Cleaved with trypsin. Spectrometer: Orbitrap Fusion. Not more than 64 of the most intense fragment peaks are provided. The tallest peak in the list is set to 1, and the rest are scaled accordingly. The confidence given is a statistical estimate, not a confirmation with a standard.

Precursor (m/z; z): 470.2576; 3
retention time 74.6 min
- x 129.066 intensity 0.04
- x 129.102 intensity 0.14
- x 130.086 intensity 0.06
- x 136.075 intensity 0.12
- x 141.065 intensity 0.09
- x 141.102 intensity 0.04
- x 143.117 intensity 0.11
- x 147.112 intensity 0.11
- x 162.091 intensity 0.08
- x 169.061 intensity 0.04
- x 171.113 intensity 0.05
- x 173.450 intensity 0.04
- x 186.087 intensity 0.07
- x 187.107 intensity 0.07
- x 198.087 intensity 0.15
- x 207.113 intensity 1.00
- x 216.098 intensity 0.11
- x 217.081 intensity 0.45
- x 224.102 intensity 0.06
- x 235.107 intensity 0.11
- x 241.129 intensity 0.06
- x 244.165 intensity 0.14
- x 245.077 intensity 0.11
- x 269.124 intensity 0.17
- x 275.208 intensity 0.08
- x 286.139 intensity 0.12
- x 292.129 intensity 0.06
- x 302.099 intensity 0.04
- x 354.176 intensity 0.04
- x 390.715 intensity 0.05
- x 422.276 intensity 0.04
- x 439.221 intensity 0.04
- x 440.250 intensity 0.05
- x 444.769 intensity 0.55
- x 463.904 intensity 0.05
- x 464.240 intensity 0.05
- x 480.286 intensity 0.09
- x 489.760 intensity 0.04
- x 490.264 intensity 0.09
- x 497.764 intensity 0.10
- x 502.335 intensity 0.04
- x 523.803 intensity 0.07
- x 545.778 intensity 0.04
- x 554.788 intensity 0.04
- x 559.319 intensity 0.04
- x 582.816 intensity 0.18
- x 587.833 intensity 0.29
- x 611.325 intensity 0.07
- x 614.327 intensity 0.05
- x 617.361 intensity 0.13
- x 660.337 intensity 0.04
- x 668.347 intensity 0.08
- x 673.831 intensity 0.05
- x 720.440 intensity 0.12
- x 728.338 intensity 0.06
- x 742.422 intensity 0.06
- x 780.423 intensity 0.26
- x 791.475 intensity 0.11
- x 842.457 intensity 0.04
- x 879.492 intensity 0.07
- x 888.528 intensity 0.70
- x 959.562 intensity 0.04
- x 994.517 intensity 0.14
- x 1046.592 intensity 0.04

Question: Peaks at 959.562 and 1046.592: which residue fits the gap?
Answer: The interval measures 87.030 and matches serine (S), residue mass 87.032.

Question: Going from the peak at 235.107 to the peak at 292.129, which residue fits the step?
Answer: The distance between the peaks is 57.022, which fits the residue mass of glycine (G), 57.021.

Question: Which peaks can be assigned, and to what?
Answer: 147.112 is y1, 275.208 is y2, 422.276 is y3, 720.440 is y6, 791.475 is y7, 888.528 is y8, 444.769 is y8²⁺, 959.562 is y9, 480.286 is y9²⁺, 1046.592 is y10, 523.803 is y10²⁺, 559.319 is y11²⁺, 587.833 is y12²⁺, 235.107 is b2, 292.129 is b3, 129.102 is y1-H2O, 130.086 is y1-NH3, 728.338 is b9-H2O, 207.113 is a2, 129.066 is internal GA, 186.087 is internal GQ, 198.087 is internal GAS-H2O, 216.098 is internal GAS, 354.176 is internal PAGQ, 614.327 is internal PAGQLF

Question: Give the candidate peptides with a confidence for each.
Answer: SFGASAPAGQLFKK (confidence 99%)